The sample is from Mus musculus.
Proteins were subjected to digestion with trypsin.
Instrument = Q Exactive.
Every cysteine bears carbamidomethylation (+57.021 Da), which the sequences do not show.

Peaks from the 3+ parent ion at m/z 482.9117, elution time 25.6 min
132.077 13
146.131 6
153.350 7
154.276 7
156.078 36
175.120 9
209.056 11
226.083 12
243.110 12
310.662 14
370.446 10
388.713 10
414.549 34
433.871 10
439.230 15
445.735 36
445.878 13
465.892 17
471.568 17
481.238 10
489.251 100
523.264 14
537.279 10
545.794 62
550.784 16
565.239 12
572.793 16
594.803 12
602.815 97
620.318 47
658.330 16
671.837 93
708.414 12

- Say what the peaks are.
  175.12 y1 +R; 523.26 y4 +SFN; 620.32 y5 +P; 310.66 y5^2+; 388.71 y6^2+ +R; 445.74 y7^2+ +N; 489.25 y8^2+ +S; 545.79 y9^2+ +L; 602.82 y10^2+ +N; 243.11 b2 +NQ; 537.28 y9-17^2+; 658.33 y11-17^2+; 226.08 b2-17

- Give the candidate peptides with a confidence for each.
  1) NQNLSNRPSFNR - almost certain, 99%

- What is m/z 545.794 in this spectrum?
  The ion at m/z 545.794 is y9^2+, corresponding to the last 9 residues (LSNRPSFNR), charge 2+.